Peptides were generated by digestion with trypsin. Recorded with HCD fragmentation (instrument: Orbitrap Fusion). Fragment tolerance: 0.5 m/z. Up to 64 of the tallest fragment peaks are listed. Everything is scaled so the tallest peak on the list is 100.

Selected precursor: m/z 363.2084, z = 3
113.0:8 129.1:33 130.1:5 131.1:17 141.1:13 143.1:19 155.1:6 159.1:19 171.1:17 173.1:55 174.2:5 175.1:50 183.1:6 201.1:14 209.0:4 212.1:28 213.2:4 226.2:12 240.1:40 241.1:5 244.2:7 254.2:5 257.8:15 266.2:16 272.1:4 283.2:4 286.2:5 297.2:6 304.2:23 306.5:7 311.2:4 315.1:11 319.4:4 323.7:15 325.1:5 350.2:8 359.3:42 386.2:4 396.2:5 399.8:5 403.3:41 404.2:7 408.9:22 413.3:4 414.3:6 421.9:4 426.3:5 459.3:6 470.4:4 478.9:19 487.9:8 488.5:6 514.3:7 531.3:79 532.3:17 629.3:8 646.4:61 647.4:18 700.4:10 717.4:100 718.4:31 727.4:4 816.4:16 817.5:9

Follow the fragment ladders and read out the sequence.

Precursor (3+) at m/z 363.2084: neutral mass 1086.603 Da.

Take water plus a proton (19.018) as the start and read the y series from the C-terminus:
y1 175.1: +156.1 = R
y2 304.2: +129.1 = E
y3 403.3: +99.1 = V
y4 531.3: +128.0 = K/Q
y5 646.4: +115.1 = D
y6 717.4: +71.0 = A
y7 816.4: +99.0 = V
Final y -> MH+: 271.2 = a gap, perhaps D + R

Stepping through the b ions from the N-terminus, beginning from a proton (1.007):
b2 171.1: +170.1 = a gap, perhaps A + V, or G + L/I
b3 272.1: +101.0 = T

Result: (170.1 Da)TVAD(K/Q)VER, incomplete where a mass is shown.

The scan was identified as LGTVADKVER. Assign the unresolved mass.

LG accounts for the 170.1 gap (calc. 170.106).
Peptide mass: 1086.603 Da (calculated).

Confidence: 0.99
Fragment ions: a2 143.1 | b2 171.1 | y1 175.1 | y6+++ 240.1 | a3 244.2 | b3-H2O 254.2 | y4++ 266.2 | b3 272.1 | y2-H2O 286.2 | y2 304.2 | y5++ 323.7 | y6++ 359.3 | y3-NH3 386.2 | y3 403.3 | y3 isotope 404.2 | y7++ 408.9 | y8++ 459.3 | y9-H2O++ 478.9 | y9++ 487.9 | y4 531.3 | y4 isotope 532.3 | y5-NH3 629.3 | y5 646.4 | y5 isotope 647.4 | y6-NH3 700.4 | y6 717.4 | y6 isotope 718.4 | y7 816.4 | y7 isotope 817.5